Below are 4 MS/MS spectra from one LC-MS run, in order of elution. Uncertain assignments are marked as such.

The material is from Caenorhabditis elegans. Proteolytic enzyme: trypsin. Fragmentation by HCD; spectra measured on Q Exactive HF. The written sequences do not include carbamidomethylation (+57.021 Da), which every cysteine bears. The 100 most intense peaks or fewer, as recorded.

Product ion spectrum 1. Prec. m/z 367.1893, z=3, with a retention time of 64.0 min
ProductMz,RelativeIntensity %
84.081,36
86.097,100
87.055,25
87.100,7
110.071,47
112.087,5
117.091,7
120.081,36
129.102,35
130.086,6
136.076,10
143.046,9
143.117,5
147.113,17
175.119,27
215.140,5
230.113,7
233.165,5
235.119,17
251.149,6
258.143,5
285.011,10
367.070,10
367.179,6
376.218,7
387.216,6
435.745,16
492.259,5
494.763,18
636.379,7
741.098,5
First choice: NDPHFITQK (95%)
Peaks accounted for:
mz,ion
84.08,immonium K-NH3
86.10,immonium L/I
87.06,a(1)
87.10,immonium L/I M+1
110.07,immonium H
120.08,immonium F
129.10,y(1)-H2O
130.09,y(1)-NH3
147.11,y(1)
215.14,IT internal
230.11,TQ internal
235.12,PH internal
258.14,y(2)-NH3
376.22,y(3)
387.22,y(6)^2
435.75,y(7)^2
636.38,y(5)

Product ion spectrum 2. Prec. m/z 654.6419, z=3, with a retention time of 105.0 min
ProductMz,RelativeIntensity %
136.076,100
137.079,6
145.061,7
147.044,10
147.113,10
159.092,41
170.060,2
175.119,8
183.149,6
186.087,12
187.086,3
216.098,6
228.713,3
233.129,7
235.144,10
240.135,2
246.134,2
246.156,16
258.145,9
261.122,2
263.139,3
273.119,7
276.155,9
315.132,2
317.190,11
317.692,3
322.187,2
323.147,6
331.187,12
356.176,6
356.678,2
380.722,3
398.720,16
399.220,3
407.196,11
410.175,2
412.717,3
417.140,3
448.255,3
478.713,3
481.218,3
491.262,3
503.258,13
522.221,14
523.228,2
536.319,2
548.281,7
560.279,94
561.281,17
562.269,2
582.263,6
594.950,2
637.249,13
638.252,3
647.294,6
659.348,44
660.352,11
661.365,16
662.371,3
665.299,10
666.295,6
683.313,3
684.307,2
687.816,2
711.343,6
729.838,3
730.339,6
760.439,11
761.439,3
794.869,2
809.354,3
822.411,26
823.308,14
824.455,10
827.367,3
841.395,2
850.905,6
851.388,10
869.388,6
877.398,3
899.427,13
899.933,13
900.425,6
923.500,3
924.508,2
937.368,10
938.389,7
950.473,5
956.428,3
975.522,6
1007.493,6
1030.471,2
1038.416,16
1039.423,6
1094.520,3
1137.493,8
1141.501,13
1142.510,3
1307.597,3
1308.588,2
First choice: no confident match
Several fragments fit a peptide of similar m/z: NAHSATTWSGQYVGGAEAR (3+, m/z 654.97): y(1) 175.12, b(2) 186.09, y(2) 246.16, b(3) 323.15, b(4) 410.18, b(5) 481.22, y(5) 503.26, y(6) 560.28, b(6) 582.26, y(7) 659.35, b(7) 683.31, y(8) 822.41, b(8) 869.39, y(9) 950.47, b(9) 956.43, y(10) 1007.49, y(11) 1094.52, b(11) 1141.50

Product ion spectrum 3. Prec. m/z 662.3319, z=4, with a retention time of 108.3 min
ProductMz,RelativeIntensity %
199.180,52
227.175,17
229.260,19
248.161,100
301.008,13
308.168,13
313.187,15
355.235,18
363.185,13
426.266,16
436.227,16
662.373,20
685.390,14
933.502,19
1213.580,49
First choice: none found

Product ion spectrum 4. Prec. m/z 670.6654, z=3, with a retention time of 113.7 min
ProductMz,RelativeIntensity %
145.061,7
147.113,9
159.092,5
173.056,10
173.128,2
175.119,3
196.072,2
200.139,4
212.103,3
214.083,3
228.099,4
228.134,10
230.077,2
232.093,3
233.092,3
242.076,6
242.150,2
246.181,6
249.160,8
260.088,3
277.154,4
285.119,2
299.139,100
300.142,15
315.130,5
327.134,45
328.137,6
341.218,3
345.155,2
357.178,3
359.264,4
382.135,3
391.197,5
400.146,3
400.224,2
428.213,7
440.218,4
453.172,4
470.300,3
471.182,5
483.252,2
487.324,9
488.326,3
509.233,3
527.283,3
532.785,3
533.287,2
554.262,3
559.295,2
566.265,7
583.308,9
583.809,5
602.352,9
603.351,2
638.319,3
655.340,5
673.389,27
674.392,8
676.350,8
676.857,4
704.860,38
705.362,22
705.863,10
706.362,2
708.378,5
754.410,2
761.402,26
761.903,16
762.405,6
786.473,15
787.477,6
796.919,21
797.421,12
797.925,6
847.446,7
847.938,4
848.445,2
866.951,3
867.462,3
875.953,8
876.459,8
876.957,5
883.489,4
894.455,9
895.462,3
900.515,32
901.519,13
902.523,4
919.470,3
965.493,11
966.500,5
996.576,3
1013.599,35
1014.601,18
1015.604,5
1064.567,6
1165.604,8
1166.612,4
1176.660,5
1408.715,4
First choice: unassigned
Several fragments fit a peptide of similar m/z: YYLNLADQLVK (2+, m/z 670.37): y(1) 147.11, y(2) 246.18, b(2) 327.13, y(3) 359.26, b(3) 440.22, y(4) 487.32, b(4) 554.26, y(5) 602.35, y(6) 673.39, y(7) 786.47, y(8) 900.52, y(9) 1013.60, y(10) 1176.66